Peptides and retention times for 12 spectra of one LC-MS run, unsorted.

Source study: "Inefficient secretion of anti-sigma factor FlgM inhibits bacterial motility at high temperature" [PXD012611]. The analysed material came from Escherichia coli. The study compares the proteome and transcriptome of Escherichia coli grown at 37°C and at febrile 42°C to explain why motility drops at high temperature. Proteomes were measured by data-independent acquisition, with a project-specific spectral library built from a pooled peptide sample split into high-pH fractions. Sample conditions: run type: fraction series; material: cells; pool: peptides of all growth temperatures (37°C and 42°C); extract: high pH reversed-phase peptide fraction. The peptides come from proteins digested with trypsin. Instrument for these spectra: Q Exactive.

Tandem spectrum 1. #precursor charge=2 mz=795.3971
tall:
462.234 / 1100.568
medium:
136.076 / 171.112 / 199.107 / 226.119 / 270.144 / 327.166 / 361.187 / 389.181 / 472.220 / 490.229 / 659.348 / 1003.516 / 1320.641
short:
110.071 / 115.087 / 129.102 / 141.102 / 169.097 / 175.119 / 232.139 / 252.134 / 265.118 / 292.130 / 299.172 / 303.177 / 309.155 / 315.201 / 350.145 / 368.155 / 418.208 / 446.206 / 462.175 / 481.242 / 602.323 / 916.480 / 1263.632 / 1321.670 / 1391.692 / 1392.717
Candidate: TPAGYPSGSLGPTTAGR
Match confidence: secure
Fragment annotation: 1100.57 (y(12)), 462.23 (a(5)), 327.17 (b(4)), 472.22 (b(5)-H2O), 199.11 (b(2)), 171.11 (a(2)), 490.23 (b(5)), 270.14 (b(3)), 226.12 (internal PAG), 1320.64 (y(14)), 136.08 (imm(Y)), 659.35 (y(7)), 389.18 (internal PAGY), 1003.52 (y(11)), 252.13 (b(3)-H2O), 169.10 (internal PA), 1391.69 (y(15)), 1263.63 (y(13)), 916.48 (y(10)), 175.12 (y(1)), 602.32 (y(6)), 309.16 (b(4)-H2O), 232.14 (y(2)), 299.17 (a(4)), 292.13 (internal AGY), 303.18 (y(3)), 141.10 (internal PA-CO)
RT: 31.9 min

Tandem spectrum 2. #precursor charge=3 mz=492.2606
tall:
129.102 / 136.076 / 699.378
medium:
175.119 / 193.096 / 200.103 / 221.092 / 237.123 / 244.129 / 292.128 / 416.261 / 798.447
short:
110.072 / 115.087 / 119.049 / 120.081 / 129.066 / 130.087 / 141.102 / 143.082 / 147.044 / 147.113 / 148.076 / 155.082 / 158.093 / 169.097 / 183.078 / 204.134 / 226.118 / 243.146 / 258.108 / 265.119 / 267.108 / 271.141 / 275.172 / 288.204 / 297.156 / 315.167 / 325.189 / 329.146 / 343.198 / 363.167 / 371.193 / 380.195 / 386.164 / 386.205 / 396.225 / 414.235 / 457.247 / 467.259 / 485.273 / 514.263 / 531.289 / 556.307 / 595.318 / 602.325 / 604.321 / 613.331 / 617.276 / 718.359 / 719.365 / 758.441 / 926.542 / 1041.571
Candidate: YGAAADKVPADQLR
Match confidence: secure
Fragment annotation: 136.08 (imm(Y)), 699.38 (y(6)), 221.09 (b(2)), 798.45 (y(7)), 193.10 (a(2)), 292.13 (b(3)), 416.26 (y(3)), 244.13 (internal DK), 175.12 (y(1)), 200.10 (internal GAA), 602.33 (y(5)), 143.08 (internal AA), 115.09 (internal AA-CO), 531.29 (y(4)), 169.10 (internal PA), 315.17 (internal ADK), 414.24 (internal ADKV), 129.07 (internal GA), 141.10 (internal PA-CO), 271.14 (internal GAAA), 258.11 (internal AAD), 329.15 (internal AAAD), 343.20 (internal DKV), 1041.57 (y(9)), 158.09 (y(1)-NH3), 363.17 (b(4)), 386.21 (internal AADK), 288.20 (y(2)), 926.54 (y(8)), 514.26 (y(4)-NH3)
RT: 24.9 min

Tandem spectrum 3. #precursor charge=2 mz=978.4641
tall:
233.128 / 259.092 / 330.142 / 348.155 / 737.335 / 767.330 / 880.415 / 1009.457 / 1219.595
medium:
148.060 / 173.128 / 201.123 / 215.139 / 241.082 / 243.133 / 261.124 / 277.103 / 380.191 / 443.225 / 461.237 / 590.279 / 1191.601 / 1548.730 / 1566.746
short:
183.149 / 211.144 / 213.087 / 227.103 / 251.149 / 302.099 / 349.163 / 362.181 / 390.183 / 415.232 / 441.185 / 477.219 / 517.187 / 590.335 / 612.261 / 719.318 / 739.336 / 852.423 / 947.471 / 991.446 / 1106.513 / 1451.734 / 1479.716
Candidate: DDANTLHIEPLPYSLEE
Match confidence: secure
Fragment annotation: 1219.60 (b(11)), 330.14 (internal PYS-H2O), 259.09 (y(2)-H2O), 1009.46 (b(9)), 737.34 (y(6)), 348.16 (internal PYS), 880.42 (b(8)), 233.13 (internal PY-CO), 767.33 (b(7)), 243.13 (internal IE), 277.10 (y(2)), 261.12 (internal PY), 201.12 (internal SL), 173.13 (internal SL-CO), 1548.73 (b(14)-H2O), 215.14 (internal TL), 461.24 (internal LPYS), 590.28 (internal PYSLE), 1191.60 (a(11)), 148.06 (y(1)), 1566.75 (b(14)), 380.19 (internal HIE), 739.34 (a(7)), 1106.51 (b(10)), 1479.72 (b(13)), 211.14 (internal PL), 183.15 (internal PL-CO), 390.18 (y(3)), 719.32 (y(6)-H2O), 612.26 (b(6)-H2O), 947.47 (y(8)), 227.10 (internal EP), 302.10 (b(3)), 991.45 (b(9)-H2O), 517.19 (b(5)), 251.15 (internal LH), 477.22 (y(4)), 362.18 (internal HIE-H2O), 852.42 (a(8))
RT: 71.1 min

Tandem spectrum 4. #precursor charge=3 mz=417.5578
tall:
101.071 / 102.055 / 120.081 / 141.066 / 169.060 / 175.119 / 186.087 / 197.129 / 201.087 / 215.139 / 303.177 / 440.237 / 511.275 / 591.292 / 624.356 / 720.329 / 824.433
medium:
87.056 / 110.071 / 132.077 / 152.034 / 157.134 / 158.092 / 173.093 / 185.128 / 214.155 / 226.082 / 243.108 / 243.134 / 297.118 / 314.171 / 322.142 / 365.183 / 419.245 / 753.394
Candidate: ANQLAELAHQR
Match confidence: secure
Fragment annotation: 175.12 (y(1)), 511.28 (y(4)), 101.07 (imm(Q)), 169.06 (b(2)-NH3), 102.06 (imm(E)), 186.09 (b(2)), 440.24 (y(3)), 303.18 (y(2)), 624.36 (y(5)), 824.43 (y(7)), 753.39 (y(6)), 314.17 (internal LAE), 158.09 (a(2)), 87.06 (imm(N)), 297.12 (b(3)-NH3), 110.07 (imm(H))
RT: 26.4 min

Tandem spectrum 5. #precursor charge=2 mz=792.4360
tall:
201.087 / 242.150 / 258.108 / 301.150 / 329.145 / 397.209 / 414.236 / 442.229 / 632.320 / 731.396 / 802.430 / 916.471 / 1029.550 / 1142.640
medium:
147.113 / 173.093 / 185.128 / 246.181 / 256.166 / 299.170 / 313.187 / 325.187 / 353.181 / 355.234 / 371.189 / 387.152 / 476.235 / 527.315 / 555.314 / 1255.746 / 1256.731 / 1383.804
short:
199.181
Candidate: AEGALLINAVGVDDVK
Match confidence: secure
Fragment annotation: 258.11 (b(3)), 916.47 (y(9)), 1029.55 (y(10)), 1142.64 (y(11)), 632.32 (y(6)), 329.15 (b(4)), 201.09 (b(2)), 242.15 (internal GAL), 442.23 (b(5)), 301.15 (a(4)), 731.40 (y(7)), 414.24 (a(5)), 802.43 (y(8)), 555.31 (b(6)), 476.24 (y(4)), 355.23 (internal GALL), 147.11 (y(1)), 173.09 (a(2)), 246.18 (y(2)), 185.13 (internal AL), 527.32 (a(6)), 299.17 (internal INA), 387.15 (internal GVDD), 256.17 (internal VGV)
RT: 62.8 min

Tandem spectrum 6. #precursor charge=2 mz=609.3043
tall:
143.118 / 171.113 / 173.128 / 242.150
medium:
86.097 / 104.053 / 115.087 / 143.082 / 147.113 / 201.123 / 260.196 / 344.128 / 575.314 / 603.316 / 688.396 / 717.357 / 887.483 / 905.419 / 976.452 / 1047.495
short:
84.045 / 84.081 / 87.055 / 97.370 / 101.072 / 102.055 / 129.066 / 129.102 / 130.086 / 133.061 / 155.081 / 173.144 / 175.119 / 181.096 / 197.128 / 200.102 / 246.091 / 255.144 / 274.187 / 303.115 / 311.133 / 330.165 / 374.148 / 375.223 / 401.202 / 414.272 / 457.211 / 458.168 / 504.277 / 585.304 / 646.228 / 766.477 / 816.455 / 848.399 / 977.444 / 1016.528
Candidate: AVAAGMNPMDLK
Match confidence: secure
Fragment annotation: 143.12 (a(2)), 171.11 (b(2)), 242.15 (b(3)), 603.32 (y(5)), 86.10 (imm(L/I)), 905.42 (y(8)), 115.09 (internal AA-CO), 1047.50 (y(10)), 976.45 (y(9)), 147.11 (y(1)), 260.20 (y(2)), 143.08 (internal AA), 104.05 (imm(M)), 344.13 (internal PMD), 717.36 (y(6)), 200.10 (internal AAG), 129.10 (y(1)-H2O), 848.40 (y(7)), 101.07 (internal AG-CO), 375.22 (y(3)), 84.08 (imm(K-NH3)), 458.17 (internal NPMD), 130.09 (y(1)-NH3), 246.09 (internal MN), 87.06 (imm(N)), 374.15 (internal AGMN), 585.30 (y(5)-H2O), 457.21 (internal PMDL), 129.07 (internal AG)
RT: 44.6 min

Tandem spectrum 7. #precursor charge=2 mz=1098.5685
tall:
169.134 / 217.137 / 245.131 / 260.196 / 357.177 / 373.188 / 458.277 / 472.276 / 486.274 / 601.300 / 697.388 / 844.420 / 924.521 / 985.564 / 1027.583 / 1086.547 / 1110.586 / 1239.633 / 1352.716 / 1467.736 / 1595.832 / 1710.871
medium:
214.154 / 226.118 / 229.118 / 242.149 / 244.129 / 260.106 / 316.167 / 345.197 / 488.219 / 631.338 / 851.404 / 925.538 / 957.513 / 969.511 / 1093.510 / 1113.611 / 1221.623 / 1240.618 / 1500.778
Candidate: IMAGIDKDIEGEARPQPDIK
Match confidence: secure
Fragment annotation: 844.42 (b(8)), 1110.59 (y(10)), 373.19 (b(4)), 245.13 (b(2)), 217.14 (a(2)), 1239.63 (y(11)), 260.20 (y(2)), 1467.74 (y(13)), 1352.72 (y(12)), 472.28 (y(4)), 924.52 (y(8)), 1710.87 (y(15)), 697.39 (y(6)), 486.27 (b(5)), 357.18 (internal AGID), 1595.83 (y(14)), 1086.55 (b(10)), 601.30 (b(6)), 458.28 (a(5)), 316.17 (b(3)), 957.51 (b(9)), 1221.62 (y(11)-H2O), 260.11 (internal MAG), 226.12 (internal PQ), 244.13 (internal DK), 345.20 (a(4)), 229.12 (internal ID), 242.15 (internal AGI)
RT: 41.2 min

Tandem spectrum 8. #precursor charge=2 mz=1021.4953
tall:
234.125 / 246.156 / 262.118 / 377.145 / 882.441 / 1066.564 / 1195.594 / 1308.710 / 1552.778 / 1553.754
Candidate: NFDIDELEALHQELEAR
Match confidence: secure
Fragment annotation: 262.12 (b(2)), 882.44 (y(7)), 377.15 (b(3)), 1066.56 (y(9)), 234.13 (a(2)), 1195.59 (y(10)), 246.16 (y(2))
RT: 71.0 min

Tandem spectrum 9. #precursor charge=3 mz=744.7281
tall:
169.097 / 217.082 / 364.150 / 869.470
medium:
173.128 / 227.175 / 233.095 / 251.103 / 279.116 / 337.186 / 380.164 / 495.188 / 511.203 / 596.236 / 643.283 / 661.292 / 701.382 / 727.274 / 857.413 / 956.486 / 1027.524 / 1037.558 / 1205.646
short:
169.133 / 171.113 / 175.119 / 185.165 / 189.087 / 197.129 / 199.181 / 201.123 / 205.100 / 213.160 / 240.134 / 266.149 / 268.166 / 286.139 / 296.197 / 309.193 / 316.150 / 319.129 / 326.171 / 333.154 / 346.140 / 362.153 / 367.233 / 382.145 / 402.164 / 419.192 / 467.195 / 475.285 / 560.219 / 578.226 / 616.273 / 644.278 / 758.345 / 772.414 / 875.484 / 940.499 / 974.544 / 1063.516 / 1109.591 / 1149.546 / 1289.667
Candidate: FGQGEAAPVVAPAPAPAPEVQTK
Match confidence: secure
Fragment annotation: 869.47 (y(8)), 701.38 (y(6)), 1037.56 (y(10)), 857.41 (b(9)), 661.29 (b(7)), 1205.65 (y(12)), 337.19 (internal APAP), 1027.52 (b(11)), 956.49 (b(10)), 643.28 (b(7)-H2O), 940.50 (y(9)), 266.15 (internal PAP), 772.41 (y(7)), 240.13 (internal AAP), 475.29 (y(4)), 296.20 (internal PVV), 367.23 (internal APVV), 268.17 (internal APV), 758.35 (b(8)), 326.17 (internal PEV), 333.15 (b(3))
RT: 48.6 min

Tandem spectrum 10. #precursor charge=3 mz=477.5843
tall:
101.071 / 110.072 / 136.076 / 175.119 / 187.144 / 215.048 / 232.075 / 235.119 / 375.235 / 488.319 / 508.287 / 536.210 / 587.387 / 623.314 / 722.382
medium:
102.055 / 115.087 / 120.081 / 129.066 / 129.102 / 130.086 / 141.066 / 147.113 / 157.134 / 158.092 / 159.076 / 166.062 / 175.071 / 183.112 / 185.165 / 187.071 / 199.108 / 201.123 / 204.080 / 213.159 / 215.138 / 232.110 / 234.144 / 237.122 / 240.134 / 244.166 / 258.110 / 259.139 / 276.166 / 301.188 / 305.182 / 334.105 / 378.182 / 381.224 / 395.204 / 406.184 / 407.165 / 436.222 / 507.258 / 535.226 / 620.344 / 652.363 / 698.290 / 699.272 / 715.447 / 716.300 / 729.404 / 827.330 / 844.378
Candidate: QGTHEYQVLVTR
Match confidence: secure
Fragment annotation: 488.32 (y(4)), 136.08 (imm(Y)), 375.24 (y(3)), 175.12 (y(1)), 101.07 (a(1)), 587.39 (y(5)), 110.07 (imm(H)), 536.21 (b(5)-NH3), 276.17 (y(2)), 699.27 (b(6)-NH3), 716.30 (b(6)), 102.06 (imm(E)), 827.33 (b(7)-NH3), 185.17 (internal VL-CO), 259.14 (a(3)), 141.07 (internal GT-H2O), 158.09 (a(2)), 183.11 (internal VT-H2O), 407.17 (b(4)-NH3), 715.45 (y(6)), 159.08 (internal GT), 201.12 (internal VT), 535.23 (b(5)-H2O), 213.16 (internal VL), 406.18 (b(4)-H2O), 698.29 (b(6)-H2O)
Another precursor seems to contribute: AC[Carbamidomethyl]VDIGYR, 2+, precursor 477.23. Ions: 232.08 (b(2)), 395.20 (y(3)), 508.29 (y(4)), 623.31 (y(5)), 722.38 (y(6))
RT: 28.0 min

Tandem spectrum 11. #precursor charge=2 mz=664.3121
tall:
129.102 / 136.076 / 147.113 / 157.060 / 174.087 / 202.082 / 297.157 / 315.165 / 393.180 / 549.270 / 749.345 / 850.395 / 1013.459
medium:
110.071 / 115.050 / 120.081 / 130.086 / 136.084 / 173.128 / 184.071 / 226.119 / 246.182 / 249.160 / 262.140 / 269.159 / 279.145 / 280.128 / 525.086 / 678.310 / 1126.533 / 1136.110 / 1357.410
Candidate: NSLYTAEGVMDK
Match confidence: secure
Fragment annotation: 315.17 (b(3)), 202.08 (b(2)), 1013.46 (y(9)), 136.08 (imm(Y)), 850.40 (y(8)), 174.09 (a(2)), 297.16 (b(3)-H2O), 129.10 (y(1)-H2O), 393.18 (y(3)), 147.11 (y(1)), 749.35 (y(7)), 549.27 (y(5)), 262.14 (y(2)), 1126.53 (y(10)), 130.09 (y(1)-NH3), 678.31 (y(6)), 184.07 (b(2)-H2O)
RT: 36.9 min

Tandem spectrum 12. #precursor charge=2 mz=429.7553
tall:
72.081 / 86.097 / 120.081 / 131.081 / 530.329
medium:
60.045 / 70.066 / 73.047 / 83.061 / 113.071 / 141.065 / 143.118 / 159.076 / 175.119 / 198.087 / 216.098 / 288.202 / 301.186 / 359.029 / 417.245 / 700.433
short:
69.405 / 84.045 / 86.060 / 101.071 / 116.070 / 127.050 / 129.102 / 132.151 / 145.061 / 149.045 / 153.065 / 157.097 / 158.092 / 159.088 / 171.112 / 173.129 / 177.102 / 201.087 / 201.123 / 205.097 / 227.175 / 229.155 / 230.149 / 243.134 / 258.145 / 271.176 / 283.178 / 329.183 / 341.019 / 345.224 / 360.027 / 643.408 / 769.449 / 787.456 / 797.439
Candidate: ASGLLELR
Match confidence: secure
Fragment annotation: 86.10 (imm(L/I)), 131.08 (a(2)), 530.33 (y(4)), 288.20 (y(2)), 159.08 (b(2)), 700.43 (y(6)), 198.09 (b(3)-H2O), 143.12 (internal GL-CO), 417.25 (y(3)), 175.12 (y(1)), 60.05 (imm(S)), 301.19 (a(4)), 216.10 (b(3)), 141.07 (b(2)-H2O), 271.18 (y(2)-NH3), 171.11 (internal GL), 643.41 (y(5)), 243.13 (internal LE), 258.15 (internal SGL), 145.06 (internal SG), 158.09 (y(1)-NH3), 127.05 (internal SG-H2O), 329.18 (b(4)), 769.45 (y(7)-H2O), 84.05 (imm(E-H2O)), 227.18 (internal LL)
RT: 42.6 min